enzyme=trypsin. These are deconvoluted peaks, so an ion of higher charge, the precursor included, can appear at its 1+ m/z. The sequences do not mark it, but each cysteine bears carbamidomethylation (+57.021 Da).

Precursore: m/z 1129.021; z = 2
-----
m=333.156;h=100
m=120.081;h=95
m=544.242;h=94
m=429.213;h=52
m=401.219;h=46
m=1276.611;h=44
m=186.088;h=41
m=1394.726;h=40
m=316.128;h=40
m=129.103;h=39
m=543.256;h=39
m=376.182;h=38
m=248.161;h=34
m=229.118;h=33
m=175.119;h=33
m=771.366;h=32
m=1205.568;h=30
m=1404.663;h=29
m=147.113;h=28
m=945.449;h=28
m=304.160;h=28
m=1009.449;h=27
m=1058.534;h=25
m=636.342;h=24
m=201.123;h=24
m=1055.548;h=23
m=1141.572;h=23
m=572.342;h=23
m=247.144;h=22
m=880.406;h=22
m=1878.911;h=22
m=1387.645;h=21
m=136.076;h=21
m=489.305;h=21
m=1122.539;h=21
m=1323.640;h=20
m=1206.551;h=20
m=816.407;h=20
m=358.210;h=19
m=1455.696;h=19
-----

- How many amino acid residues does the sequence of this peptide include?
  A total of 19 residues.

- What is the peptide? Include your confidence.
  QGFLDLDQAM[+15.9949]LEEDM[+15.9949]LQTK, very high, 99%

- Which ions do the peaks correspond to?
  120.08 is imm. F | 129.10 is y1-H2O | 147.11 is y1 | 186.09 is b2 | 201.12 is LD-CO internal | 229.12 is LD internal | 248.16 is y2 | 316.13 is b3-NH3 | 333.16 is b3 | 358.21 is y3-H2O | 429.21 is b4-NH3 | 489.31 is y4 | 543.26 is b5-H2O | 544.24 is b5-NH3 | 572.34 is y5-CH4SO | 636.34 is y5 | 771.37 is b7-H2O | 816.41 is y7-CH4SO | 880.41 is y7 | 945.45 is y8-CH4SO | 1009.45 is y8 | 1058.53 is y9-CH4SO | 1122.54 is y9 | 1205.57 is y10-CH4SO | 1276.61 is y11-CH4SO | 1404.66 is y12-CH4SO

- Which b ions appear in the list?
  b2 and b3.

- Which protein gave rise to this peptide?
  protein-serine/threonine phosphatase (SFRICE_020230, A0A2H1V6I6, Spodoptera frugiperda), residues 128 to 146; number of other genes with the same peptide: 1.